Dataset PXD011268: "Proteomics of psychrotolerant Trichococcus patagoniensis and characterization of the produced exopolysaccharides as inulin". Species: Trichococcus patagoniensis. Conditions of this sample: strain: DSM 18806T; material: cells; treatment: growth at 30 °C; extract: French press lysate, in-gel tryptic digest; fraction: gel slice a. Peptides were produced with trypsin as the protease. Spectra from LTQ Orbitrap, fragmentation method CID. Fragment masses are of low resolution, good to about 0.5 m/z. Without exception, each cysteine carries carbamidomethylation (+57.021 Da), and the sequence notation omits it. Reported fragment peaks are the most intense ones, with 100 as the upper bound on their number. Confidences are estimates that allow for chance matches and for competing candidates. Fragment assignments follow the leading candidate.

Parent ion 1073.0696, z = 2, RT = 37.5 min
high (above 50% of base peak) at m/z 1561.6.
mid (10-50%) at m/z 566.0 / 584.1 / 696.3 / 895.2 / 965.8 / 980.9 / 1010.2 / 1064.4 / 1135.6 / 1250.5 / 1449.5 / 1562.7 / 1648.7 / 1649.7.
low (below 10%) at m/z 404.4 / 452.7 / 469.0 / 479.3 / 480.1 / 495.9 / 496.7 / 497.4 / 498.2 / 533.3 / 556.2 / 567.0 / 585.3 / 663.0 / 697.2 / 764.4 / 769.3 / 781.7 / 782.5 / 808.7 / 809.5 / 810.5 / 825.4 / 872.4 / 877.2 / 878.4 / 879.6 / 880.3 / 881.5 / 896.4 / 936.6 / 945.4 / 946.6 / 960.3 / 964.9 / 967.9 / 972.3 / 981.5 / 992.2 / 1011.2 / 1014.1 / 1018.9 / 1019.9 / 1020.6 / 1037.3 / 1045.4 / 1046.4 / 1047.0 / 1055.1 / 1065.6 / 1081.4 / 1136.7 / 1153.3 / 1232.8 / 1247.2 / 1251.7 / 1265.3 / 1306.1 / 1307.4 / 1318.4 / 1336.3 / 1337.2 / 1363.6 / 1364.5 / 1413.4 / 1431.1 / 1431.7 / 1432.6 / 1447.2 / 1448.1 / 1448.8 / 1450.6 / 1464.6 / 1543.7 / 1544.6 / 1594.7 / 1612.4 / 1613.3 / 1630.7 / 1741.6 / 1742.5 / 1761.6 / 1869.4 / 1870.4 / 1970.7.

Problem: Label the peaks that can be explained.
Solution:
mz,ion
533.3,y4
696.3,y5 +Y
880.3,y7 +AI
1135.6,y10 +APS
1250.5,y11 +D
1363.6,y12 +L
1464.6,y13 +T
1561.6,y14 +P
1648.7,y15 +S
1761.6,y16 +L
945.4,y17^2+ +Q
980.9,y18^2+ +A
584.1,b6
895.2,b9 +PTL
1010.2,b10 +D
1081.4,b11 +A
1449.5,b15
1741.6,b17 +YE
1970.7,b19 +QT
1543.7,y14-H2O
480.1,b5-NH3
566.0,b6-H2O
877.2,b9-H2O
992.2,b10-H2O
1431.7,b15-H2O
1594.7,b16-H2O
697.2,y5 isotope
896.4,b9 isotope
1011.2,b10 isotope
1136.7,y10 isotope
1364.5,y12 isotope
1450.6,b15 isotope
1562.7,y14 isotope
1649.7,y15 isotope

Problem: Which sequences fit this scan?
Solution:
1. ALAQLSPTLDAPSAIYEQTR 99%

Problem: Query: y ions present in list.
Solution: y4, y5, y7, y10, y11, y12, y13, y14, y15, y16, y17 and y18.